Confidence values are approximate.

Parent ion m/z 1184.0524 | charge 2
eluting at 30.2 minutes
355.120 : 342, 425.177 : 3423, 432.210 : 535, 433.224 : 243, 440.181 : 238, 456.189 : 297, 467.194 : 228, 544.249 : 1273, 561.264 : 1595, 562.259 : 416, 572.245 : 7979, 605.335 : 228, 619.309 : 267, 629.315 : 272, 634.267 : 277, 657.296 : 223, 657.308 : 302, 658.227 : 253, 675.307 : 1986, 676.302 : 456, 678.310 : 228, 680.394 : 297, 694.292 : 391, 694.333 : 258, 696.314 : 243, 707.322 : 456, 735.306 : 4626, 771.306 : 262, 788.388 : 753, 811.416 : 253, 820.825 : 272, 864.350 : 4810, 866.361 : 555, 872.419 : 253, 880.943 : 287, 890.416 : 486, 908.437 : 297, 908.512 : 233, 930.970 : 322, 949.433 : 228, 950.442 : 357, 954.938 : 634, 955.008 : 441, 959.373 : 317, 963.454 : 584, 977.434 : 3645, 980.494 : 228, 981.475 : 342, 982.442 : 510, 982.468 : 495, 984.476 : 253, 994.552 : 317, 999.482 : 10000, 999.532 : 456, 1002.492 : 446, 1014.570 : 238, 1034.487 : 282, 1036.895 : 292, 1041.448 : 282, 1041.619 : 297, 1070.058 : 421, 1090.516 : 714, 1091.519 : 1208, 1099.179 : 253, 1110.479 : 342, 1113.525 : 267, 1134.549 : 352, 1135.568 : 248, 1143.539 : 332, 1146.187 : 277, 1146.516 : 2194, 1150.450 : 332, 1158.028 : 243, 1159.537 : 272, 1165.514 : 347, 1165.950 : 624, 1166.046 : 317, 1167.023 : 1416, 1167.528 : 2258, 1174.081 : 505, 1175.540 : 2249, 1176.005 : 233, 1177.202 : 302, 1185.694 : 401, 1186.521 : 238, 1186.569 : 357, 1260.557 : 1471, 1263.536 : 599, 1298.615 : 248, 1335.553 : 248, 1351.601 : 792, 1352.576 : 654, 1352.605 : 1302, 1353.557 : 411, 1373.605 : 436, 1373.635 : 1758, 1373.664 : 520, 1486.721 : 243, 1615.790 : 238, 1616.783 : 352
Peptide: QQNAFYEILNM(+15.99)PNLNEEQR (prob. 99%)
Mods: oxidation on M11; Elemental formula: C101H155N29O35S; Calculated monoisotopic mass: 2366.0961 Da; Bonds covered: 10 of 18; From protein: Immunoglobulin G-binding protein A (spa, P38507); Protein positions: 162-180; Species: Staphylococcus aureus; Precursor neutral mass: 2366.090 Da; Residues whose order the peaks leave open: Q1-A4, F5-Y6, P12-N13, E16-R19
Fragment matches:
m/z 561.264: y4
m/z 675.307: y5
m/z 788.388: y6
m/z 999.482: y8
m/z 1146.516: y9
m/z 1260.557: y10
m/z 1373.635: y11
m/z 1486.721: y12
m/z 1615.790: y13
m/z 963.454: y15(2+)
m/z 657.296: y5-H2O
m/z 981.475: y8-H2O
m/z 982.468: y8-NH3
m/z 678.310: y11-H2O(2+)
m/z 954.938: y15-NH3(2+)
m/z 425.177: b4-NH3
m/z 572.245: b5-NH3
m/z 735.306: b6-NH3
m/z 864.350: b7-NH3
m/z 977.434: b8-NH3
m/z 1090.516: b9-NH3
m/z 1351.601: b11-NH3
m/z 1175.540: precursor-NH3(2+)
m/z 440.181: int(FYE)
m/z 1352.605: b11-NH3 iso1
m/z 1616.783: y13 iso1

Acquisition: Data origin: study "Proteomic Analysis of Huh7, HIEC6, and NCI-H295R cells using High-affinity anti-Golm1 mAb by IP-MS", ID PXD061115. Derived from Homo sapiens. Cleavage enzyme: trypsin. Spectra from Bruker Daltonics timsTOF series.